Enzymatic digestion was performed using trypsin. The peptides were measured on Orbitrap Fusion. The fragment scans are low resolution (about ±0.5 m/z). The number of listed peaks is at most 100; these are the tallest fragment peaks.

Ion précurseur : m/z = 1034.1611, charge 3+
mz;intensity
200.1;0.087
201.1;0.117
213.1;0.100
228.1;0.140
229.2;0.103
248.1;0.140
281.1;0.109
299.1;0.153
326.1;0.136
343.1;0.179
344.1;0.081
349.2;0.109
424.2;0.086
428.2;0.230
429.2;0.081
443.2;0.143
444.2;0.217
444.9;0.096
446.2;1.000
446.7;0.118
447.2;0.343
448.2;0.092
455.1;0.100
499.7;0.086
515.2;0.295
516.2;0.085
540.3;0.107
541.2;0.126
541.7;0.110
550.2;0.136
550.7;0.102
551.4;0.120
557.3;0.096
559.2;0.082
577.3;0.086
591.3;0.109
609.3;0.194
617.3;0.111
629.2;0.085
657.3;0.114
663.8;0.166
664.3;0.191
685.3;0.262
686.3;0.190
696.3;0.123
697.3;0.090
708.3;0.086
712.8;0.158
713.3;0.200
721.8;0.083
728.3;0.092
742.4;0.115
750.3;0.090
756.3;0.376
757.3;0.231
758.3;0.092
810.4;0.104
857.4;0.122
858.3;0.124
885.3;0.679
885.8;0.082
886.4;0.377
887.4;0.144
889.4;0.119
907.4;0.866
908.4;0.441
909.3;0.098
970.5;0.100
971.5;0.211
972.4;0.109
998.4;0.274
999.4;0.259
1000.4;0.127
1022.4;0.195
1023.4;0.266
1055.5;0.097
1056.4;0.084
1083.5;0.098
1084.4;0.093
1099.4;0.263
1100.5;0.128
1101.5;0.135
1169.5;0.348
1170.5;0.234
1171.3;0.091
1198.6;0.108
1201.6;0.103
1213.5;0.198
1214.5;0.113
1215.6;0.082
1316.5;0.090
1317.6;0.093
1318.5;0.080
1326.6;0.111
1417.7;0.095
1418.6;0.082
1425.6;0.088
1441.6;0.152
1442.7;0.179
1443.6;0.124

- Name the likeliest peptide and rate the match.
    RNEDGLAELTNLDIETFFDPNSYPTTK (99%)

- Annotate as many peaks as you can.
  248.1 [y2], 343.1 [b6 2+], 349.2 [y3], 428.2 [y4-H2O], 443.2 [b8 2+], 446.2 [y4], 499.7 [b9 2+], 515.2 [b4], 516.2 [b4 isotope], 550.2 [b10 2+], 591.3 [y5-H2O], 609.3 [y5], 657.3 [a6], 663.8 [b12 2+], 685.3 [b6], 696.3 [y6], 721.8 [b13 2+], 728.3 [a7], 756.3 [b7], 757.3 [b7 isotope], 810.4 [y7], 857.4 [a8], 885.3 [b8], 889.4 [y8-H2O], 907.4 [y8], 908.4 [y8 isotope], 970.5 [a9], 998.4 [b9], 1022.4 [y9], 1099.4 [b10], 1100.5 [b10 isotope], 1169.5 [y10], 1170.5 [y10 isotope], 1213.5 [b11], 1214.5 [b11 isotope], 1316.5 [y11], 1317.6 [y11 isotope], 1326.6 [b12], 1417.7 [y12], 1418.6 [y12 isotope], 1441.6 [b13]

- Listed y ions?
  y2, y3, y4, y5, y6, y7, y8, y9, y10, y11 and y12.